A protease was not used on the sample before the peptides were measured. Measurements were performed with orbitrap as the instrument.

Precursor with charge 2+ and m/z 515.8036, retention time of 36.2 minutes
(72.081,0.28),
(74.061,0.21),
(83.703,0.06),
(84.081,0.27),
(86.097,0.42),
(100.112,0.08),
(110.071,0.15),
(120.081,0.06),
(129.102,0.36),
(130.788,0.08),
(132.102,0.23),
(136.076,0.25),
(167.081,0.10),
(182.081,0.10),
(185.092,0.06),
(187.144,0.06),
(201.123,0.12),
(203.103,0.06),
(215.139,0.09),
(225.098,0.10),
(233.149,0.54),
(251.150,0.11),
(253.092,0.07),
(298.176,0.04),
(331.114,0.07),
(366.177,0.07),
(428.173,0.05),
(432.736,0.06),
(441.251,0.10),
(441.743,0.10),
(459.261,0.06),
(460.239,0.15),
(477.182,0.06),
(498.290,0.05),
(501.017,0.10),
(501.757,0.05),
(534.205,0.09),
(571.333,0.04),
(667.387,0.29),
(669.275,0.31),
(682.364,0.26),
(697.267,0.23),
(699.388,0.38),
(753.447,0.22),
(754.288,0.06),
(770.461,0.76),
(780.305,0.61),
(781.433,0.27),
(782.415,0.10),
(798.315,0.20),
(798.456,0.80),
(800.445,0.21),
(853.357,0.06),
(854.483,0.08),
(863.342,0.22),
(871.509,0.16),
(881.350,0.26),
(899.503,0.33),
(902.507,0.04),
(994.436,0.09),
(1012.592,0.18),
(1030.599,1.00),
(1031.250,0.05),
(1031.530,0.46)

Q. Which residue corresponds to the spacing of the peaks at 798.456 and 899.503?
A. Gap 101.047: threonine (T), residue mass 101.048.

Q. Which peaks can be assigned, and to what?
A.
72.081  V immonium
74.061  T immonium
84.081  K-NH3 immonium
86.097  L/I immonium
132.102  y1
215.139  y2-H2O
233.149  y2
441.251  b8-H2O 2+
441.743  b8-NH3 2+
571.333  b5
682.364  b6-NH3
699.388  b6
770.461  a7
781.433  b7-NH3
798.456  b7
871.509  a8
899.503  b8
902.507  y8
1030.599  precursor

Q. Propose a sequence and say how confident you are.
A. {"KTRGQQVTL": "confident"}